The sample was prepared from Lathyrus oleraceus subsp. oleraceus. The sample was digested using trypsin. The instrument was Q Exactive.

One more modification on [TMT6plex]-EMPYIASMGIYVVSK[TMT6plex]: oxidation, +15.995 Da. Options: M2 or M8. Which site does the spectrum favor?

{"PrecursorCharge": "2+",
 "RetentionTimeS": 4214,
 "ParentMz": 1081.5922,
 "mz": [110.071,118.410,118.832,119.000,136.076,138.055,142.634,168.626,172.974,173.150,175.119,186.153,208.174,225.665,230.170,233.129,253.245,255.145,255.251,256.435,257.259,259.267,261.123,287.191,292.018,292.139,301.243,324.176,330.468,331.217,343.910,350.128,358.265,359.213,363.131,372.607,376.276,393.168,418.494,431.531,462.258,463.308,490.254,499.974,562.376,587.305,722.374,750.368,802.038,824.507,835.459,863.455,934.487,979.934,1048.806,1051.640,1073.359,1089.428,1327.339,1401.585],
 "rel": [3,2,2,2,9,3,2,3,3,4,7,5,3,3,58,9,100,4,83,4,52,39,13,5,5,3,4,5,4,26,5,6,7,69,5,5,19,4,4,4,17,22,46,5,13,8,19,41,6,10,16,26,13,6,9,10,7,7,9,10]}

The site of modification is M8; the peptide is [TMT6plex]-EMPYIASM[Oxidation]GIYVVSK[TMT6plex]. It is M8, and not M2, that fits b2 at 490.254, b4 at 750.368 and b5 at 863.455.

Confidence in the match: 99%
Fragment assignments: 376.276 [y1] | 463.308 [y2] | 562.376 [y3] | 824.507 [y5] | 359.213 [b1] | 490.254 [b2] | 587.305 [b3] | 750.368 [b4] | 863.455 [b5] | 934.487 [b6] | 358.265 [y1-H2O] | 331.217 [a1] | 462.258 [a2] | 722.374 [a4] | 835.459 [a5] | 363.131 [internal ASM[Oxidation]G] | 136.076 [imm. Y] | 230.170 [intact tag]